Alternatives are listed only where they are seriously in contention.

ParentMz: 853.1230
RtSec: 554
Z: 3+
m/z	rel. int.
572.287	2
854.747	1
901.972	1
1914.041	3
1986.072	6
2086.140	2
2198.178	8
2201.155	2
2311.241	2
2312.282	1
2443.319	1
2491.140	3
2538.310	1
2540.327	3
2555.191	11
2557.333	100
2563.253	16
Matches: {"NMINVALNNGTLQHPVKGVHTGSR": 0.60}
Ion assignments:
572.287,b5
1986.072,y19
2312.282,y22
2443.319,y23
2557.333,precursor

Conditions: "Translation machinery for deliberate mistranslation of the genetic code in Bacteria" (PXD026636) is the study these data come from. Sample species: Escherichia coli. The study examines whether an unusual prolyl-tRNA synthetase isoform (ProRSx) and its tRNA (tRNAProA), found mainly in plant-pathogenic Streptomyces, let cells read GCU alanine codons as proline. A GFP-mCherry reporter protein was purified from Escherichia coli and analysed by mass spectrometry to detect Ala→Pro substitutions. The sample: material: affinity-purified GFP-mCherry reporter protein; extract: trypsin and chymotrypsin digest. Protease used: trypsin. MS instrument: timsTOF Pro.